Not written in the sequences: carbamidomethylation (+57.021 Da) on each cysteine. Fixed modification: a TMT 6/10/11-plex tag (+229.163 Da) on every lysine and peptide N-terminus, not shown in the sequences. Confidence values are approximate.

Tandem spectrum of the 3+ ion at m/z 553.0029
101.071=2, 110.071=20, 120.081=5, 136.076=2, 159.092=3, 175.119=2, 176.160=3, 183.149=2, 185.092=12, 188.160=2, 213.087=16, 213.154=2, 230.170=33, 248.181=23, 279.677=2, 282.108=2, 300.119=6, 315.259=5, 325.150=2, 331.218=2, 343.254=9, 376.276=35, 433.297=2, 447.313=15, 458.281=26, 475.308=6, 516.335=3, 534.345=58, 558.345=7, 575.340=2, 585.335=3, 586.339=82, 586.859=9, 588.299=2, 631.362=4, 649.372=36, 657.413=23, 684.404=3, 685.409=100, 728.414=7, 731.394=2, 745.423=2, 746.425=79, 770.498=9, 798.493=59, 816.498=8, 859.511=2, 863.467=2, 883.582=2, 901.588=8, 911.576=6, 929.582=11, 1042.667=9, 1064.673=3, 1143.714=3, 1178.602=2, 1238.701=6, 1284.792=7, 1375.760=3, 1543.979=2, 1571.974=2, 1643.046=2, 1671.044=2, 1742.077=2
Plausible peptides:
1. IDQVLIPDSAK (99%)
Modifications: only the fixed ones | Theoretical neutral mass: 1655.9864 Da | Bond coverage: 10 of 10 | Protein match: Periostin (POSTN, Q15063) | Protein positions: 361-371 | Cleavage: one end was not made by the enzyme | Residues whose order the peaks leave open: none
Matched peaks:
m/z 376.276: y(1)
m/z 447.313: y(2)
m/z 534.345: y(3)
m/z 649.372: y(4)
m/z 746.425: y(5)
m/z 859.511: y(6)
m/z 343.254: b(1)
m/z 458.281: b(2)
m/z 586.339: b(3)
m/z 685.409: b(4)
m/z 798.493: b(5)
m/z 911.576: b(6)
m/z 516.335: y(3)-H2O
m/z 631.362: y(4)-H2O
m/z 728.414: y(5)-H2O
m/z 315.259: a(1)
m/z 558.345: a(3)
m/z 657.413: a(4)
m/z 770.498: a(5)
m/z 883.582: a(6)
m/z 185.092: internal PD-CO
m/z 213.087: internal PD
m/z 282.108: internal PDS-H2O
m/z 300.119: internal PDS
m/z 101.071: imm Q
m/z 230.170: cleaved tag

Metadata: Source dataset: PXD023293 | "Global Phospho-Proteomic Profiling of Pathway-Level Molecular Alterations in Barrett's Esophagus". Sample origin: Homo sapiens. Conditions of this sample: material: esophageal biopsy; multiplexed: Barrett's esophagus, paired adjacent normal and non-Barrett's control biopsies. The peptides come from proteins digested with trypsin. The experiment used Q Exactive HF-X as its mass spectrometer. Fragment peaks have been charge-reduced to 1+ wherever their charge could be determined.